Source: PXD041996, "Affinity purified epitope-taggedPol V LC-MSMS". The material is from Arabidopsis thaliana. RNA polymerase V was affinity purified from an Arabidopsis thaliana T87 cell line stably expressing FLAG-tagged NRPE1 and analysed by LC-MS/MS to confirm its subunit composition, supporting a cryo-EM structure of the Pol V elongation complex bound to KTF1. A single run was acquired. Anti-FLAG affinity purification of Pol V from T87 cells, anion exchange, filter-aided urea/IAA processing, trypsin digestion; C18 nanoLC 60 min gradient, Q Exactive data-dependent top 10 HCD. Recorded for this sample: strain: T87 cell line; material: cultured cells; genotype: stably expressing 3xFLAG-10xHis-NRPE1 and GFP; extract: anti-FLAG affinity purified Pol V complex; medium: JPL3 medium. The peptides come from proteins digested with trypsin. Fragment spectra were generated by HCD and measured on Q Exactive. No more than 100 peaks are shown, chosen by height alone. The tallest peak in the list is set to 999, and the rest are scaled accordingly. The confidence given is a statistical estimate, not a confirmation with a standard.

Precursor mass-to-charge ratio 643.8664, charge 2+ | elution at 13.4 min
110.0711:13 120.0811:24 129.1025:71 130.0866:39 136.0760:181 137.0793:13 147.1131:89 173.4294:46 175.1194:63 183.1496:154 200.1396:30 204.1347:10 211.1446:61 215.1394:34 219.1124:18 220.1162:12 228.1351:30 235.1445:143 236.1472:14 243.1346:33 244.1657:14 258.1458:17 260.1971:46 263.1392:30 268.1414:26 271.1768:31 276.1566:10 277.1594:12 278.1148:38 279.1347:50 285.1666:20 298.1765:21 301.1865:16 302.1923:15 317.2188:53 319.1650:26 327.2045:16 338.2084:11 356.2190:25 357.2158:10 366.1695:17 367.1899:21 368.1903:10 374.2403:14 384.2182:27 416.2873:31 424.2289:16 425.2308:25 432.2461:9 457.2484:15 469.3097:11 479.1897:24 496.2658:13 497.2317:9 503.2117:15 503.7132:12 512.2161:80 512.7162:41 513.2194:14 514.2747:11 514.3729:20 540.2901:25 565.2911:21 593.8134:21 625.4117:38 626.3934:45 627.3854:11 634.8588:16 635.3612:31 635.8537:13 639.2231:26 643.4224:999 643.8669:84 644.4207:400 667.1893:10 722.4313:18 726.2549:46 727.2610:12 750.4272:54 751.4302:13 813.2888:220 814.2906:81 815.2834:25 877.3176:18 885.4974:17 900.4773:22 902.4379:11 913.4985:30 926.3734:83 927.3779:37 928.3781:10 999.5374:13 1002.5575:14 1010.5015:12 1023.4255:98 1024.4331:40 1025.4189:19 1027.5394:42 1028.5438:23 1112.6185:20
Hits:
* QRPGTPLYNIK (confidence 99%)
Marked peaks:
ion	m/z
y(1)-H2O	129.1025
y(1)-NH3	130.0866
Y immonium	136.0760
Y immonium isotope	137.0793
y(1)	147.1131
y(2)	260.1971
b(2)-NH3	268.1414
b(2)	285.1666
y(3)-NH3	357.2158
y(3)	374.2403
b(8)++	457.2484
b(9)++	514.2747
b(5)	540.2901
p-H2O++	634.8588
p-NH3++	635.3612
p++	643.8669
a(7)	722.4313
b(7)	750.4272
b(7) isotope	751.4302
a(8)	885.4974
b(8)	913.4985
a(9)	999.5374
y(9)	1002.5575
b(9)-NH3	1010.5015
b(9)	1027.5394
b(9) isotope	1028.5438